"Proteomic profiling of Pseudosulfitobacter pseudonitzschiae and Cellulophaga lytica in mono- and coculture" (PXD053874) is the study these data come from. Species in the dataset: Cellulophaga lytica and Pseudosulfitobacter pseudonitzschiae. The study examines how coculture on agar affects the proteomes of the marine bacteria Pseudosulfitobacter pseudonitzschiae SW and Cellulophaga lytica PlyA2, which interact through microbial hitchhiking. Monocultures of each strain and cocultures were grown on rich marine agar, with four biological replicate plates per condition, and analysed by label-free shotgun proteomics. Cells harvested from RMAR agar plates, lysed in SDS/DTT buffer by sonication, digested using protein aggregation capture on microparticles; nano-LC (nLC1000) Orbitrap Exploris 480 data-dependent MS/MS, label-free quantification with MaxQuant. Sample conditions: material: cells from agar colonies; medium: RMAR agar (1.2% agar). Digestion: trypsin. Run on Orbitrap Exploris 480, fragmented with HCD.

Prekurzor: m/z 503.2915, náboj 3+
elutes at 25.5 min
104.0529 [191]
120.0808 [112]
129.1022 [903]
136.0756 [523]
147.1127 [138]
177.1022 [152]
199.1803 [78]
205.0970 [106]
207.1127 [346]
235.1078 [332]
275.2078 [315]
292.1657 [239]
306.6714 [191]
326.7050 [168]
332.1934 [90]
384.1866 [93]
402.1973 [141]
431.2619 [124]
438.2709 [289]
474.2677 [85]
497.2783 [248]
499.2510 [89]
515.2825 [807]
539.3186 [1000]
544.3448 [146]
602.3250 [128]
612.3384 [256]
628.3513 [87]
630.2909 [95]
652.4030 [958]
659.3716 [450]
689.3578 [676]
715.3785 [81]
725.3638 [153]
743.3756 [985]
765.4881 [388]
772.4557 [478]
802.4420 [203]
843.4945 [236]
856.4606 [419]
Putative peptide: DGTKIPMIITYKK
ID confidence: 98%
Mass error: +3.1 ppm | Source protein: prolyl oligopeptidase (Celly_1179, F0RG41) | Residues: 449-461
Peak assignments:
104.0529 imm(M)
129.1022 y1-H2O
136.0756 imm(Y)
147.1127 y1
275.2078 y2
292.1657 int YK
306.6714 b6^2
326.7050 y5^2
384.1866 b4-H2O
402.1973 b4
438.2709 y3
515.2825 b5
539.3186 y4
612.3384 b6
652.4030 y5
715.3785 a7
725.3638 b7-H2O
743.3756 b7
765.4881 y6
856.4606 b8